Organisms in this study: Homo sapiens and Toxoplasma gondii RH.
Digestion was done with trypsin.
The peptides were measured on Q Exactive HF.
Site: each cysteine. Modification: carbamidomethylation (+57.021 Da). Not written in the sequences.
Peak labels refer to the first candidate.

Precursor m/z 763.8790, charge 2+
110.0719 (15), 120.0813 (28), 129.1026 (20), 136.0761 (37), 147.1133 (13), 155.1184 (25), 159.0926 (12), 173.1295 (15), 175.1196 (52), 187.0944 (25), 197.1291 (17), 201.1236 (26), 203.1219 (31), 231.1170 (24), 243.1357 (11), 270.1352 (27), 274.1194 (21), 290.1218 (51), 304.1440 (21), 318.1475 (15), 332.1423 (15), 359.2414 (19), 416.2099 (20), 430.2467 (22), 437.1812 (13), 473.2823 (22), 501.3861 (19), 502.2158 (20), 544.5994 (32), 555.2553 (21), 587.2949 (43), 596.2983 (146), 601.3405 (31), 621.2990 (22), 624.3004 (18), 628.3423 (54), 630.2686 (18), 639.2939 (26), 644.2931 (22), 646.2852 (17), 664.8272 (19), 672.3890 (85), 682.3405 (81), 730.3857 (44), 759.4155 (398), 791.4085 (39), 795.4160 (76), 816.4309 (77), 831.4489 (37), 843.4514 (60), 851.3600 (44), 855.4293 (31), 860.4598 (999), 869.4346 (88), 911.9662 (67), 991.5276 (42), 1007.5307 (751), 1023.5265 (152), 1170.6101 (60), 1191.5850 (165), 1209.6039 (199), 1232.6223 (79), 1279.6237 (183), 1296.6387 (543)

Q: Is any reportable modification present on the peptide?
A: Yes. Modification list: oxidation on W4.

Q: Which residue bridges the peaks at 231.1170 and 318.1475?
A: The step is 87.0305; serine (S) has residue mass 87.0320 and matches it.

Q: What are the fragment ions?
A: 120.08 immonium F, 159.09 immonium W, 175.12 y1, 203.12 a2, 231.12 b2, 318.15 b3, 359.24 y3, 437.18 int(SW[Oxidation]F), 473.28 y4, 502.22 b4-H2O, 596.30 y10-H2O(2+), 601.34 y5, 759.42 y7, 860.46 y8, 1007.53 y9, 1191.59 y10-H2O, 1209.60 y10, 1279.62 y11-NH3, 1296.64 y11

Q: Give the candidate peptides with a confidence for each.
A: VMSW[Oxidation]FTSAQNAIR
Match confidence: 0.99
Close rivals: none

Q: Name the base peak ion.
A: m/z 860.4598 is assigned as y8, that is, the last 8 residues (TSAQNAIR), charge 1+.

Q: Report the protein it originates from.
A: Rhoptry kinase family protein ROP42 (Incomplete catalytic triad) (BN1205_038540, A0A0F7URY1, Toxoplasma gondii), residues 91 to 103 (other genes whose proteins hold it: 1).

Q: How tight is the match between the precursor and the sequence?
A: The calculated m/z is 763.8747, so the error is +5.7 ppm.